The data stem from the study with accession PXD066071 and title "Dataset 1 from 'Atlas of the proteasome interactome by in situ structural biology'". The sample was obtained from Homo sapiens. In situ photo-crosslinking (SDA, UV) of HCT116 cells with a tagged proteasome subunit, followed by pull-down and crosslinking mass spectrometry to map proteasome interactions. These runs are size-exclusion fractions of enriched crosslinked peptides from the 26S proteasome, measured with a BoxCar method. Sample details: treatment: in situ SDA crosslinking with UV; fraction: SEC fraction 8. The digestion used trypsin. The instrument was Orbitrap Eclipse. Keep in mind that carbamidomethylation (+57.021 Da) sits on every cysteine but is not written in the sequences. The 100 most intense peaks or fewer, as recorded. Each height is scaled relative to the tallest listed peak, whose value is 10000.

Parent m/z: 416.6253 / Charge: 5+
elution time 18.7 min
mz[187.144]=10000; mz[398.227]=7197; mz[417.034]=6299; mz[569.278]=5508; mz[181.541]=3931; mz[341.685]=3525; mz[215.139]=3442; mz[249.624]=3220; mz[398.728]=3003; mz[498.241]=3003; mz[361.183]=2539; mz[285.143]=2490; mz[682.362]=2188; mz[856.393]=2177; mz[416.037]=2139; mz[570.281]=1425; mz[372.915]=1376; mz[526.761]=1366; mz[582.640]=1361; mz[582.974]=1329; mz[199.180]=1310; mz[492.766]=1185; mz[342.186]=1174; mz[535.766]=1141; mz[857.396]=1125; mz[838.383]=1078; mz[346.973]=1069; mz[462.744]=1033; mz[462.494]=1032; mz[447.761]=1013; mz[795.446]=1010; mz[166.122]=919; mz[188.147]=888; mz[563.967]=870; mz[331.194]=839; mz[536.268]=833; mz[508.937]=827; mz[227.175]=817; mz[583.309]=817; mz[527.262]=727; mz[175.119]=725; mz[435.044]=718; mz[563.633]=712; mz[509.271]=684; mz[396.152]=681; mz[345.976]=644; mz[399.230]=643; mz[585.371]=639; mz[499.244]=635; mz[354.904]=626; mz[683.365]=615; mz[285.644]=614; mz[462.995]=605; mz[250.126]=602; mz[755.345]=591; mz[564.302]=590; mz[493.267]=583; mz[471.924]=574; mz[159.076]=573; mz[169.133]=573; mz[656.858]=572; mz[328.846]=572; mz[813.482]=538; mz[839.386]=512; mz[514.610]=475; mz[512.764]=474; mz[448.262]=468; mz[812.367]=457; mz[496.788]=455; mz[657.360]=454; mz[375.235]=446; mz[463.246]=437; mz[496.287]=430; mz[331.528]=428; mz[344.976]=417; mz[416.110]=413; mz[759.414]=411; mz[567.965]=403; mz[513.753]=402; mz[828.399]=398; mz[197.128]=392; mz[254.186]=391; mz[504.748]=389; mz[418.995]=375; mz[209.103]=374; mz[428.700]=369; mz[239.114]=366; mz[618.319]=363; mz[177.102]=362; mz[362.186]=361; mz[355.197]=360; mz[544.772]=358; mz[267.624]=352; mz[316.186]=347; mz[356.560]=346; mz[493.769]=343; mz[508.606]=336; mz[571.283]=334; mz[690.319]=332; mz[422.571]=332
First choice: TITGFQTHTTPVLLAHGER
Conf.: 0.99
Modifications: none
Formula: C92H147N27O28
Calculated mass: 2078.0909 Da
Mass error: -0.4 ppm
Explained intensity: 57%
From protein: 26S proteasome non-ATPase regulatory subunit 2 (PSMD2, Q13200)
Location: 861-879
Measured neutral mass: 2078.090 Da
Order not shown by the fragments: T1-I2, G4-T10, G17-E18
Identified fragments:
159.08 → internal TG
175.12 → y1
187.14 → a2
188.15 → a2 isotope
197.13 → b2-H2O
199.18 → internal LL-CO
209.10 → internal AH
215.14 → b2
227.18 → internal LL
239.11 → internal TH
249.62 → y4^2
250.13 → y4^2 isotope
285.14 → y5^2
285.64 → y5^2 isotope
316.19 → b3
331.19 → y9^3
331.53 → y9^3 isotope
341.69 → y6^2
342.19 → y6^2 isotope
355.20 → b4-H2O
361.18 → y3
362.19 → y3 isotope
398.23 → y7^2
398.73 → y7^2 isotope
399.23 → y7^2 2nd isotope
447.76 → y8^2
448.26 → y8^2 isotope
496.29 → y9^2
496.79 → y9^2 isotope
498.24 → y4
499.24 → y4 isotope
535.77 → b10-H2O^2
536.27 → b10-H2O^2 isotope
544.77 → b10^2
569.28 → y5
570.28 → y5 isotope
571.28 → y5 2nd isotope
656.86 → y12-H2O^2
657.36 → y12-H2O^2 isotope
682.36 → y6
683.37 → y6 isotope
795.45 → y7